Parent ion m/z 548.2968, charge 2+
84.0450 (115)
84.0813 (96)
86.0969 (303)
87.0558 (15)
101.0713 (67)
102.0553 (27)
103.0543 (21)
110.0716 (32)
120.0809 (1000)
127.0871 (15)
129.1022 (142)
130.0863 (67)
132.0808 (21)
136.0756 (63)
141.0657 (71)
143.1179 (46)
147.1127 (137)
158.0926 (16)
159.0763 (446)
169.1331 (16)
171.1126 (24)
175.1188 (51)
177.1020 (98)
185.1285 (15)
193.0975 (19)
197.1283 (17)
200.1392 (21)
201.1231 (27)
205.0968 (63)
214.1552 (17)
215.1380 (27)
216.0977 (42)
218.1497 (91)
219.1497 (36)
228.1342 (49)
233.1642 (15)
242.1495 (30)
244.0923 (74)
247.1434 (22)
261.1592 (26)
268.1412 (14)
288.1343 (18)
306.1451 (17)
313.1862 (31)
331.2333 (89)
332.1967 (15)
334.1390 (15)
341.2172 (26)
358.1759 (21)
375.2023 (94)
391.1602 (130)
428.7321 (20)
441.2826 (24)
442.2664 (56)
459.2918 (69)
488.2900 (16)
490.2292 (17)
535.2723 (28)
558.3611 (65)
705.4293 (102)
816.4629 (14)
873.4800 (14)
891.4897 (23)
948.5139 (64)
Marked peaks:
- 147.1127: y1 +K
- 218.1497: y2 +A
- 331.2333: y3 +L
- 459.2918: y4 +Q
- 558.3611: y5 +V
- 705.4293: y6 +F
- 891.4897: y7 +E[+57.0215]
- 948.5139: y8 +G
- 205.0968: b2 +FG
- 391.1602: b3 +E[+57.0215]
- 129.1022: y1-H2O
- 130.0863: y1-NH3
- 200.1392: y2-H2O
- 201.1231: y2-NH3
- 441.2826: y4-H2O
- 442.2664: y4-NH3
- 873.4800: y7-H2O
- 177.1020: a2
- 185.1285: LA internal
- 214.1552: QL-CO internal
- 216.0977: GE[+57.0215]-CO internal
- 219.1497: FV-CO internal
- 228.1342: VQ internal
- 242.1495: QL internal
- 244.0923: GE[+57.0215] internal
- 247.1434: FV internal
- 306.1451: E[+57.0215]F-CO internal
- 313.1862: QLA internal
- 334.1390: E[+57.0215]F internal
- 341.2172: VQL internal
- 375.2023: FVQ internal
- 488.2900: FVQL internal
- 490.2292: GE[+57.0215]FV internal
- 84.0450: imm(Q-NH3)
- 84.0813: imm(K-NH3)
- 86.0969: imm(L/I)
- 101.0713: imm(Q)
- 120.0809: imm(F)
Hits:
1. FGE[+57.0215]FVQLAK 0.70
2. [+57.0215]-FGEFVQLAK 0.15
Protein: Phosphoenolpyruvate/phosphate translocator (Tpt1, Q84XB7) | Location: 290-298 | Protein's organism: Phaeodactylum tricornutum | Measured neutral mass: 1094.579 Da

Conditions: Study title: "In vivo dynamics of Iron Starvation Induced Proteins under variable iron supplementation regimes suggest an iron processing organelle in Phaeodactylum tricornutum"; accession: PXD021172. The analysed material came from Phaeodactylum tricornutum. Experimental condition: material: cells. The proteins had been digested by trypsin. The mass spectrometer was Q Exactive Plus.